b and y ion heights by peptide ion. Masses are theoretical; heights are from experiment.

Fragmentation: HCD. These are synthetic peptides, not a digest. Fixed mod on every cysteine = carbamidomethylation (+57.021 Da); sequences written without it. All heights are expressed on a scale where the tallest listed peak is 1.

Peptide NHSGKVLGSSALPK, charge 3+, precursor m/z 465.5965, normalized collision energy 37
(147.1128; 0.29) (y1)
(244.1656; 1.00) (y2)
(252.1091; 0.50) (b2)
(262.6324; 0.01) (b5 2+)
(312.1666; 0.03) (b6 2+)
(339.1411; 0.10) (b3)
(357.2496; 0.08) (y3)
(368.7086; 0.01) (b7 2+)
(396.1626; 0.08) (b4)
(428.2867; 0.02) (y4)
(484.2514; 0.01) (b10 2+)
(515.3188; 0.03) (y5)
(524.2576; 0.12) (b5)
(602.3508; 0.05) (y6)
(623.3260; 0.05) (b6)
(659.3723; 0.25) (y7)
(736.4100; 0.02) (b7)
(772.4564; 0.08) (y8)
(871.5247; 0.02) (y9)
(1038.5327; 0.01) (b11)

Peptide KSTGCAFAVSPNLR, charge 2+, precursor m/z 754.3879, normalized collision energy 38
(175.1190; 0.58) (y1)
(216.1343; 0.15) (b2)
(288.2030; 0.10) (y2)
(317.1819; 0.05) (b3)
(374.2034; 0.06) (b4)
(402.2459; 0.05) (y3)
(499.2987; 0.51) (y4)
(534.2341; 0.07) (b5)
(586.3307; 0.81) (y5)
(605.2712; 0.06) (b6)
(685.3992; 0.62) (y6)
(752.3396; 0.07) (b7)
(756.4363; 1.00) (y7)
(823.3767; 0.07) (b8)
(903.5047; 0.98) (y8)
(922.4451; 0.03) (b9)
(974.5418; 0.79) (y9)
(1009.4772; 0.08) (b10)
(1134.5724; 0.35) (y10)
(1191.5939; 0.58) (y11)
(1292.6416; 0.49) (y12)
(1379.6736; 0.85) (y13)

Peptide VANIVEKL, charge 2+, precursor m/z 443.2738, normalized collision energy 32
(132.1019; 0.09) (y1)
(171.1128; 0.78) (b2)
(244.6576; 0.01) (y4 2+)
(260.1969; 1.00) (y2)
(285.1557; 0.59) (b3)
(301.1996; 0.02) (y5 2+)
(358.2211; 0.02) (y6 2+)
(389.2395; 0.61) (y3)
(398.2398; 0.26) (b4)
(488.3079; 0.74) (y4)
(497.3082; 0.01) (b5)
(601.3920; 0.24) (y5)
(715.4349; 0.48) (y6)
(786.4720; 0.51) (y7)

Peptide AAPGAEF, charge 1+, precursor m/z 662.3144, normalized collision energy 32
(166.0863; 0.03) (y1)
(240.1343; 0.01) (b3)
(295.1288; 0.05) (y2)
(297.1557; 0.06) (b4)
(366.1660; 0.04) (y3)
(368.1928; 0.06) (b5)
(423.1874; 0.03) (y4)
(497.2354; 0.02) (b6)
(520.2402; 1.00) (y5)
(591.2773; 0.02) (y6)

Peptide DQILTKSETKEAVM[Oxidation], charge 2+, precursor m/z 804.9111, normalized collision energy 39
(166.0532; 0.21) (y1)
(244.0928; 1.00) (b2)
(265.1216; 0.09) (y2)
(336.1588; 0.02) (y3)
(357.1768; 0.26) (b3)
(470.2609; 0.02) (b4)
(571.3086; 0.02) (b5)
(593.2963; 0.03) (y5)
(637.3353; 0.01) (b11 2+)
(672.8539; 0.01) (b12 2+)
(694.3440; 0.02) (y6)
(910.4186; 0.03) (y8)
(1038.5135; 0.01) (y9)
(1139.5613; 0.01) (y10)

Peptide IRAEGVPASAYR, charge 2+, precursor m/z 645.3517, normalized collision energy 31
(175.1190; 0.63) (y1)
(270.1924; 0.24) (b2)
(338.1823; 0.05) (y2)
(341.2296; 0.06) (b3)
(397.7296; 0.02) (b8 2+)
(409.2194; 0.05) (y3)
(441.2456; 0.05) (b9 2+)
(470.2722; 0.36) (b4)
(476.7642; 0.01) (b10 2+)
(496.2514; 0.09) (y4)
(527.2936; 0.06) (b5)
(567.2885; 0.02) (y5)
(588.8096; 0.13) (y11 2+)
(626.3621; 0.57) (b6)
(664.3413; 1.00) (y6)
(763.4097; 0.08) (y7)
(794.4519; 0.13) (b8)
(820.4312; 0.55) (y8)
(881.4839; 0.12) (b9)
(949.4738; 0.22) (y9)
(952.5211; 0.39) (b10)
(1020.5109; 0.79) (y10)
(1115.5844; 0.30) (b11)

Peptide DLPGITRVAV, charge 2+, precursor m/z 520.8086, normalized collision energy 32
(118.0863; 0.02) (y1)
(189.1234; 0.02) (y2)
(229.1183; 0.04) (b2)
(383.1925; 0.01) (b4)
(406.7531; 1.00) (y8 2+)
(444.2929; 0.02) (y4)
(545.3406; 0.17) (y5)
(658.4246; 0.11) (y6)
(715.4461; 0.43) (y7)
(812.4988; 0.36) (y8)

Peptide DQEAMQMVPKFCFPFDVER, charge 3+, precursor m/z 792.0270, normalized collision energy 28
(175.1190; 0.06) (y1)
(244.0928; 0.55) (b2)
(304.1616; 0.02) (y2)
(373.1354; 0.32) (b3)
(381.6927; 0.09) (y6 2+)
(403.2299; 0.10) (y3)
(444.1725; 0.29) (b4)
(455.2269; 0.01) (y7 2+)
(518.2569; 0.02) (y4)
(575.2130; 0.08) (b5)
(665.3253; 0.04) (y5)
(672.8239; 0.06) (y10 2+)
(703.2715; 0.05) (b6)
(721.3503; 1.00) (y11 2+)
(762.3781; 0.33) (y6)
(770.8845; 0.29) (y12 2+)
(834.3121; 0.07) (b7)
(836.4047; 0.22) (y13 2+)
(900.4340; 0.28) (y14 2+)
(909.4465; 0.10) (y7)
(933.3805; 0.07) (b8)
(965.9543; 0.44) (y15 2+)
(1001.4728; 0.37) (y16 2+)
(1065.9941; 0.43) (y17 2+)
(1069.4772; 0.10) (y8)
(1216.5455; 0.11) (y9)
(1441.6932; 0.22) (y11)